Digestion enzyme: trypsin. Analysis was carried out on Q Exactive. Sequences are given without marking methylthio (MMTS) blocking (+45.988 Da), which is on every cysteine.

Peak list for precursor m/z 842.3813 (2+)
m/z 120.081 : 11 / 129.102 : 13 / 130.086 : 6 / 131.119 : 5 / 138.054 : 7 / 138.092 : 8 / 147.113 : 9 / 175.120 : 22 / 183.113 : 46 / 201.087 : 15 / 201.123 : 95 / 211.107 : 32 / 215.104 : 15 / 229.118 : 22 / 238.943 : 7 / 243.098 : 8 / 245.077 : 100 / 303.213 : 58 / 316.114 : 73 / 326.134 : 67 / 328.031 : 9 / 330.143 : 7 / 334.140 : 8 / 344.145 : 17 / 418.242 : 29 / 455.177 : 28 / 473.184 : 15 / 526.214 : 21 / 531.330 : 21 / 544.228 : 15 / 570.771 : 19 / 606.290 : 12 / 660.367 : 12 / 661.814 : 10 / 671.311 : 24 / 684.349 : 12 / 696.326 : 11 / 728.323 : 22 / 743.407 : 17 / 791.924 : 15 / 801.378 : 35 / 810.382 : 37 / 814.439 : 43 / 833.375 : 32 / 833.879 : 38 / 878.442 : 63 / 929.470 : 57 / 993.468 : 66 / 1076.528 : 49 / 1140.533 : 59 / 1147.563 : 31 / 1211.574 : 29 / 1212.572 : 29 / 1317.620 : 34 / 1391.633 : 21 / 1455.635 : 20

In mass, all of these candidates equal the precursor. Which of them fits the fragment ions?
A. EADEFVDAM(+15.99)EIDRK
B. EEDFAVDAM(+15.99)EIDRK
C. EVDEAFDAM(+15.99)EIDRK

Answer: C, EVDEAFDAM(+15.99)EIDRK.

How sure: secure, 99%
Fragment ions: 120.081 -> imm(F); 129.102 -> y1-18; 130.086 -> y1-17; 147.113 -> y1; 201.087 -> EA internal; 201.123 -> a2; 211.107 -> b2-18; 215.104 -> VD internal; 229.118 -> b2; 245.077 -> DE internal; 303.213 -> y2; 316.114 -> DEA internal; 326.134 -> b3-18; 334.140 -> AFD internal; 344.145 -> b3; 418.242 -> y3; 455.177 -> b4-18; 473.184 -> b4; 526.214 -> b5-18; 531.330 -> y4; 544.228 -> b5; 570.771 -> y9^2; 606.290 -> y10^2; 660.367 -> y5; 696.326 -> y12-64^2; 728.323 -> y12^2; 743.407 -> y6-64; 810.382 -> precursor-64^2; 814.439 -> y7-64; 833.375 -> precursor-18^2; 833.879 -> precursor-18^2 isotope; 878.442 -> y7; 929.470 -> y8-64; 993.468 -> y8; 1140.533 -> y9; 1211.574 -> y10; 1212.572 -> y10 isotope; 1455.635 -> y12